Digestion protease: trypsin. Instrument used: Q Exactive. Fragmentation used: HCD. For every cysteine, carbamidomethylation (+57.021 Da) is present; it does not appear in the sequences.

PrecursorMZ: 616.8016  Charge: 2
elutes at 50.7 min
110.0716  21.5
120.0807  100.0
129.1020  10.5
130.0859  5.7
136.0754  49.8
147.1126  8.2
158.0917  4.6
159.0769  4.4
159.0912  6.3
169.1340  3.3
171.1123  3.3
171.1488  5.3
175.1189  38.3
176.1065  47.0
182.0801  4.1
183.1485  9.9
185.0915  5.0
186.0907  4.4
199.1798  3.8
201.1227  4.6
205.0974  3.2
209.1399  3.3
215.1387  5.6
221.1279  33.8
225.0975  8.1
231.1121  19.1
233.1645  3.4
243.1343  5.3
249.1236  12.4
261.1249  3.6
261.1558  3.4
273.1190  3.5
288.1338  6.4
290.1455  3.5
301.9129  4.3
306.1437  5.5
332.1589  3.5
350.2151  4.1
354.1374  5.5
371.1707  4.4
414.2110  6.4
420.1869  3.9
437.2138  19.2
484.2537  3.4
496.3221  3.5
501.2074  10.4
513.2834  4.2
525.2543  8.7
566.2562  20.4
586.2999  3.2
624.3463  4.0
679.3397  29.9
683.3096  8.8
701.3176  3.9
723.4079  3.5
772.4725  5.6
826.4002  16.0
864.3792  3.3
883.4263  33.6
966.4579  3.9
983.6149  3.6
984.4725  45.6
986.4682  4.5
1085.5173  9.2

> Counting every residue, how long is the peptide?
10 residues.

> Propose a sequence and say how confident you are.
1. FTTGFLEFDR: confident, 99%

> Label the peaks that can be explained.
175.1189 = y1+ +R, 290.1455 = y2+ +D, 437.2138 = y3+ +F, 566.2562 = y4+ +E, 679.3397 = y5+ +L, 826.4002 = y6+ +F, 883.4263 = y7+ +G, 984.4725 = y8+ +T, 1085.5173 = y9+ +T, 249.1236 = b2+ +FT, 158.0917 = y1-NH3+, 273.1190 = y2-NH3+, 420.1869 = y3-NH3+, 966.4579 = y8-H2O+, 231.1121 = b2-H2O+, 332.1589 = b3-H2O+, 221.1279 = a2+, 159.0769 = internal TG, 205.0974 = internal GF, 215.1387 = internal LE-CO, 243.1343 = internal LE, 288.1338 = internal TGF-H2O, 306.1437 = internal TGF, 120.0807 = imm(F)